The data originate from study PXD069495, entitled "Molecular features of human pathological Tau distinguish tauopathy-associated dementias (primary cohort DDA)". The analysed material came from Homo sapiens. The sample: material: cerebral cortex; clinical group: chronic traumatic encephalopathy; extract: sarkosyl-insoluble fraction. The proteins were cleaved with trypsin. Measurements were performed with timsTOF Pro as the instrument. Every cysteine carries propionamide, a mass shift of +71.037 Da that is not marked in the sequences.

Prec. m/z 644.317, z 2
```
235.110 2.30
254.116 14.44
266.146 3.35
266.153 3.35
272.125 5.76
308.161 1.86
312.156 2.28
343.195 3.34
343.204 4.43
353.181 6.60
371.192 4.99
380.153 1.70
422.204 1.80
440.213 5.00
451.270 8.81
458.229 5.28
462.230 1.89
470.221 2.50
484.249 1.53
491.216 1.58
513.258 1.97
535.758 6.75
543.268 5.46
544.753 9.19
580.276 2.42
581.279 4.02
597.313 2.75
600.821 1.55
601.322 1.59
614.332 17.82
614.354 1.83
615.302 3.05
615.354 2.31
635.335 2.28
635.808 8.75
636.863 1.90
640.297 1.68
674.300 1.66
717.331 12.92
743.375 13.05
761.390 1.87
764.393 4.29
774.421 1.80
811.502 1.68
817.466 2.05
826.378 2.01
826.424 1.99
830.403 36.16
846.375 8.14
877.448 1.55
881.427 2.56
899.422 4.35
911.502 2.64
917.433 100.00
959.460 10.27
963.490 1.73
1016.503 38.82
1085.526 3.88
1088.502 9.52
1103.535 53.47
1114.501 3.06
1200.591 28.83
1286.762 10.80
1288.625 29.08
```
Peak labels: 917.433 -> y7, 1103.535 -> y9, 1016.503 -> y8, 830.403 -> y6, 1200.591 -> y10, 614.332 -> y4, 254.116 -> b3-H2O, 743.375 -> y5, 451.270 -> y3, 635.808 -> precursor-NH3(2+), 353.181 -> b4-H2O, 272.125 -> b3, 543.268 -> y9-H2O(2+), 458.229 -> b5, 440.213 -> b5-H2O, 371.192 -> b4, 899.422 -> y7-H2O, 1085.526 -> y9-H2O, 597.313 -> y4-NH3, 674.300 -> b7
Putative peptide: SPSVSSEYYIR
Estimated probability: 0.99
Explained intensity: 67%; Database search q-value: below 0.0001; Species: Homo sapiens; Measured neutral mass: 1286.619 Da; Residues whose order the peaks leave open: Y9-R11